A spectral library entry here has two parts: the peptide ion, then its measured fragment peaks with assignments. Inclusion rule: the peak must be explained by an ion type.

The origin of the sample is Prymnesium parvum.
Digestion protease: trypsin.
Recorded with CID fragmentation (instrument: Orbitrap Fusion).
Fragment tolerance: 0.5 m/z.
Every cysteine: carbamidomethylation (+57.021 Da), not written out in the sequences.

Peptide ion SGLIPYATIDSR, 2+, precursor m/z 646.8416
258.14,25 [b3]
262.15,3 [y2]
343.28,18 [a4]
371.27,34 [b4]
372.29,4 [b4 iso1]
377.22,7 [y3]
461.74,6 [y8++]
490.30,1 [y4]
518.30,3 [y9++]
637.84,3 [p-H2O++]
702.38,2 [b7]
922.49,100 [y8]
923.48,40 [y8 iso1]
1031.51,3 [b10]
1035.54,3 [y9]
Probability: 0.99